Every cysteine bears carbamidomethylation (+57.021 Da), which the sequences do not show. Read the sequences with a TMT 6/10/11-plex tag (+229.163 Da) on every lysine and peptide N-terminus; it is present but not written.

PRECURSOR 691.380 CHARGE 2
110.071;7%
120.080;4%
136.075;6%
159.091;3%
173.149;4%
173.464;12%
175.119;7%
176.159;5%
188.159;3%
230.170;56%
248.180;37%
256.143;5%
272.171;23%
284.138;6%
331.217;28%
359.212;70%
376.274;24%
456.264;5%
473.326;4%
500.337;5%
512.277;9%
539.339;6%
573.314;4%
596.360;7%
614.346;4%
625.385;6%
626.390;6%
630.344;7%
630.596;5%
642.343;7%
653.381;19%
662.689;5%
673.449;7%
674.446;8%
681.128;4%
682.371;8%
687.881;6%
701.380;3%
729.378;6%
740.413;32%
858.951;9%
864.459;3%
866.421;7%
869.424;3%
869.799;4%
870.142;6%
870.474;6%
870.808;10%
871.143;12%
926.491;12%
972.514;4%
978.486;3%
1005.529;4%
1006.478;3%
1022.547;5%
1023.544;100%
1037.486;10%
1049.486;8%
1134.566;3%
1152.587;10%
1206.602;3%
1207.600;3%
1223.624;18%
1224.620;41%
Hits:
1. EPWSGGYK (prob. 99%)
Mods: only the fixed ones
Molecular formula: C59[13C]8H98N12[15N]2O17
Theoretical neutral mass: 1380.7443 Da
Intensity explained: 56%
Species: Chaetomium thermophilum
Observed mass: 1380.745 Da
Assigned peaks:
110.071;7% ?
120.080;4% ?
136.075;6% Imm-Y
159.091;3% Imm-W
173.149;4% ?
173.464;12% ?
175.119;7% ?
176.159;5% ?
188.159;3% ?
230.170;56% tag ion
248.180;37% ?
256.143;5% int. PW-CO
272.171;23% ?
284.138;6% int. PW
331.217;28% a1
359.212;70% b1
376.274;24% y1
456.264;5% b2
473.326;4% ?
500.337;5% ?
512.277;9% y7 2+
539.339;6% y2
573.314;4% ?
596.360;7% y3
614.346;4% a3
625.385;6% ?
626.390;6% ?
630.344;7% ?
630.596;5% ?
642.343;7% b3
653.381;19% y4
662.689;5% ?
673.449;7% ?
674.446;8% ?
681.128;4% ?
682.371;8% prec-H2O 2+
687.881;6% ?
701.380;3% a4
729.378;6% b4
740.413;32% y5
858.951;9% ?
864.459;3% ?
866.421;7% ?
869.424;3% ?
869.799;4% ?
870.142;6% ?
870.474;6% ?
870.808;10% ?
871.143;12% ?
926.491;12% y6
972.514;4% ?
978.486;3% a7
1005.529;4% y7-H2O
1006.478;3% b7
1022.547;5% ?
1023.544;100% y7
1037.486;10% ?
1049.486;8% ?
1134.566;3% ?
1152.587;10% ?
1206.602;3% ?
1207.600;3% ?
1223.624;18% ?
1224.620;41% ?

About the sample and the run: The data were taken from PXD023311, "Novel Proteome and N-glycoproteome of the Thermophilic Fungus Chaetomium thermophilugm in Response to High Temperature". Sample origin: Thermochaetoides thermophila. Sample details: strain: CGMCC 3.17990; material: mycelium; medium: CCM medium; time: 3 days growth; temperature: 30, 50 and 55 °C mixed in one TMT set; fraction: 6. Proteins were proteolysed with trypsin. Instrument: Q Exactive Plus, HCD.